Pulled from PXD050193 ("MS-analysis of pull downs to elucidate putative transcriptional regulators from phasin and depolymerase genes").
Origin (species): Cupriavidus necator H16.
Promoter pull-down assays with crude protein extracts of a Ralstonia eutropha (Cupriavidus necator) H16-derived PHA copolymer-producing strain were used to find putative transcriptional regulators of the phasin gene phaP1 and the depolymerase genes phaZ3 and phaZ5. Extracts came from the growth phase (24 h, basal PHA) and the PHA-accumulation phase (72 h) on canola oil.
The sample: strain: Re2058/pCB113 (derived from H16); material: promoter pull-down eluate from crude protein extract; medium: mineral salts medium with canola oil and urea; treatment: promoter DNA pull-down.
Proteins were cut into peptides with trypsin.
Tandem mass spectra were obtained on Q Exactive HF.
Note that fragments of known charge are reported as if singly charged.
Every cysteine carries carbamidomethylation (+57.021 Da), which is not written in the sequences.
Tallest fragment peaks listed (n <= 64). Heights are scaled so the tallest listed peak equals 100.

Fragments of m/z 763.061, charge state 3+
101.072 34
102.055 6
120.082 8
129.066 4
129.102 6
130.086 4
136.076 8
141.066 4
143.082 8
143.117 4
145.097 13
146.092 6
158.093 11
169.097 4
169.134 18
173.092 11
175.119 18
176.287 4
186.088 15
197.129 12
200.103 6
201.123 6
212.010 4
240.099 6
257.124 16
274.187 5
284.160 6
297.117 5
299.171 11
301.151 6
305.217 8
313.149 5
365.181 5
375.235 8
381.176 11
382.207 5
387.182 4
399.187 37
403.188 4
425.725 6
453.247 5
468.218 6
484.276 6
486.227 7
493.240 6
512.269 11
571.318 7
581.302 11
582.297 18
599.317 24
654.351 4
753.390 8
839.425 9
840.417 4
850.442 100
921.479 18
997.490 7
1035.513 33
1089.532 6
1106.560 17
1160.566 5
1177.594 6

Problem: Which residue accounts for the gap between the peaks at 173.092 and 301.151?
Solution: The spacing comes out at 128.059. That corresponds to glutamine (Q), residue mass 128.059.

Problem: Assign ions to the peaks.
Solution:
101.072 → immonium Q
136.076 → immonium Y
143.082 → internal-AA
145.097 → a2
158.093 → y1-NH3
169.097 → internal-AP
169.134 → internal-PV-CO
173.092 → b2
175.119 → y1
186.088 → internal-QG
197.129 → internal-PV
200.103 → internal-AQ
201.123 → internal-TV
257.124 → internal-QQ
274.187 → y2
284.160 → internal-PVS
299.171 → internal-QGI
301.151 → b3
313.149 → internal-PSQ
375.235 → y3
399.187 → internal-PVSD
425.725 → y7²⁺
468.218 → b5-H2O
486.227 → b5
512.269 → internal-PVSDL
571.318 → a6
581.302 → b6-H2O
599.317 → b6
753.390 → y6
850.442 → y7
921.479 → y8
997.490 → b10
1035.513 → y9
1089.532 → y10-NH3
1106.560 → y10
1160.566 → y11-NH3
1177.594 → y11

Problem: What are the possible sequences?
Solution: TAQQGIPVSDLAANAPSQYTVR (0.99)

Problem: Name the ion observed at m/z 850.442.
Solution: The peak at m/z 850.442 comes from y7, that is, the last 7 residues (PSQYTVR), charge 1+.

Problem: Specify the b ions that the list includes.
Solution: b2, b3, b5, b6 and b10.

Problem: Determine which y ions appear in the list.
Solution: y1, y2, y3, y6, y7, y8, y9, y10 and y11.